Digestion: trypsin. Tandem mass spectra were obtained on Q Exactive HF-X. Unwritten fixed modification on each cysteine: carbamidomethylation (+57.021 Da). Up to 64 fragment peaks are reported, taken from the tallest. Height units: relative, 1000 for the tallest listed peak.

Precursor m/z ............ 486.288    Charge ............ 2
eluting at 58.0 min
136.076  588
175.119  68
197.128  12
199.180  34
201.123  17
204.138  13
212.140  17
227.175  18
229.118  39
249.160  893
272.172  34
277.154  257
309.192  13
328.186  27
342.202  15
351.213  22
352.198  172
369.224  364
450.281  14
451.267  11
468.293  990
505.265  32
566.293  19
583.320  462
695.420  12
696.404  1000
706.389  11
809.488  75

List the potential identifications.
  YIINVPPR: 98%

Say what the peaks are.
175.119 y1+ | 272.172 y2+ | 369.224 y3+ | 468.293 y4+ | 695.420 y6+ | 277.154 b2+ | 351.213 y3-H2O+ | 352.198 y3-NH3+ | 450.281 y4-H2O+ | 451.267 y4-NH3+ | 249.160 a2+ | 197.128 int(VP) | 199.180 int(II-CO) | 227.175 int(II) | 136.076 imm Y

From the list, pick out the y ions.
y1, y2, y3, y4 and y6.